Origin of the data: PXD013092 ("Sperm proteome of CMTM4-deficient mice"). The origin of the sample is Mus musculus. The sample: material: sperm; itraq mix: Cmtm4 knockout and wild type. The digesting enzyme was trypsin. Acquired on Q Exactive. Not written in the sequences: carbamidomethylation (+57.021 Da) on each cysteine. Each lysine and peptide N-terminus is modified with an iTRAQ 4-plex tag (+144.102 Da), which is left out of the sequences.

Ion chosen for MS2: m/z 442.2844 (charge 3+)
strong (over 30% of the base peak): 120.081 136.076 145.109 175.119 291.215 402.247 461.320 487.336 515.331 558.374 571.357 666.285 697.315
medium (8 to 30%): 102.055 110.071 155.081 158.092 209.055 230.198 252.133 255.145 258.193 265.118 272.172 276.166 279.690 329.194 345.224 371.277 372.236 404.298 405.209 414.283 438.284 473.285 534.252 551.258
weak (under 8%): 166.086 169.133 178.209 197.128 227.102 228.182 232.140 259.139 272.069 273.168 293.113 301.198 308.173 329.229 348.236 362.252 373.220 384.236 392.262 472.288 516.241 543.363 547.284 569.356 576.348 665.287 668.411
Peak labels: [(291.215, "y1 +K"), (404.298, "y2 +I"), (461.320, "y3 +G"), (558.374, "y4 +P"), (279.690, "y4(2+)"), (258.193, "b1 +L"), (371.277, "b2 +L"), (571.357, "b4 +AE"), (668.411, "b5 +P"), (230.198, "a1"), (543.363, "a4"), (102.055, "imm E"), (145.109, "tag ion")]
Sequences that fit: {"LLAEPVPGIK": "99%"}
Molecular formula: C57[13C]6H109N13[15N]2O15
Precursor mass error: -4.2 ppm
Matched intensity: 31%
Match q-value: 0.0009
Taxon: Mus musculus
Measured neutral mass: 1323.831 Da